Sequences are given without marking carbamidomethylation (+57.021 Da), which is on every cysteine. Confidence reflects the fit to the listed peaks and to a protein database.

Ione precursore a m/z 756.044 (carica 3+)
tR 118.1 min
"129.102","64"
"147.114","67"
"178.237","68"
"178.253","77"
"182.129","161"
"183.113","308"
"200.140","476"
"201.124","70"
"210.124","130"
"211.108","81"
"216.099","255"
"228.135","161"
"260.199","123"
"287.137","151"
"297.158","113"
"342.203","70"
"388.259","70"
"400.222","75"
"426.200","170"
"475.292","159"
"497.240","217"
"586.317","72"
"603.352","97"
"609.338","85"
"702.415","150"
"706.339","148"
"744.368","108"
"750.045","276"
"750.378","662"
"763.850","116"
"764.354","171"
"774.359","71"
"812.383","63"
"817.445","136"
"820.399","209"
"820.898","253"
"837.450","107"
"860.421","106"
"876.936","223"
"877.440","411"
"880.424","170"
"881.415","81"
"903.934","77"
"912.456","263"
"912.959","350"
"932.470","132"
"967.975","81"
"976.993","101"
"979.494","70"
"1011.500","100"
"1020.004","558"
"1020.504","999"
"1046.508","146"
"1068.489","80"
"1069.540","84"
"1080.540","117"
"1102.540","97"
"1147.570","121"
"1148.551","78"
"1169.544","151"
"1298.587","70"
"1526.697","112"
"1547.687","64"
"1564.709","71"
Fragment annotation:
129.102 → y1-H2O+
147.114 → y1+
200.140 → a2+
210.124 → b2-H2O+
211.108 → b2-NH3+
216.099 → int SQ
228.135 → b2+
260.199 → y2+
287.137 → int SQA
297.158 → b3-H2O+
342.203 → int LID
388.259 → y3+
400.222 → y7-H2O++
426.200 → b4-NH3+
475.292 → y4+
497.240 → b5-NH3+
586.317 → y5-NH3+
603.352 → y5+
609.338 → b6-H2O+
702.415 → y6+
706.339 → y12++
750.045 → parent-H2O+++
750.378 → parent-NH3+++
763.850 → y13++
764.354 → y13++ M+1
817.445 → y7+
820.399 → y14++
820.898 → y14++ M+1
837.450 → b8-H2O+
876.936 → y15++
877.440 → y15++ M+1
903.934 → y16-NH3++
912.456 → y16++
912.959 → y16++ M+1
932.470 → y8+
967.975 → y17-NH3++
1011.500 → y18-NH3++
1020.004 → y18++
1020.504 → y18++ M+1
1046.508 → y9+
1069.540 → y19++
1102.540 → b10-NH3+
1147.570 → y10+
1298.587 → y11+
1526.697 → y13+
1547.687 → b14-NH3+
1564.709 → b14+
Putative IDs:
- QVSQALIDLETNDDVQSQLK plus a sodium ion in place of a proton (+21.982 Da), site not determined (fairly confident, 90%)
Organism: Caenorhabditis elegans
Measured neutral mass: 2265.110 Da

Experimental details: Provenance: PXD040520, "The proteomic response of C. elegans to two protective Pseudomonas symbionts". Origin (species): Caenorhabditis elegans. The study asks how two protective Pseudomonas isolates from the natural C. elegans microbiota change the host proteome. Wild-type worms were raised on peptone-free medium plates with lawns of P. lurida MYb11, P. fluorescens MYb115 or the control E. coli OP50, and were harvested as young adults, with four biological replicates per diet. Sample conditions: material: whole body; genotype: wild type; treatment: Escherichia coli OP50 (control); time: 12 h post L4 (young adult); medium: peptone-free medium plates. Digestion protease: trypsin. The spectra come from Orbitrap Fusion Lumos, and fragmentation was by HCD.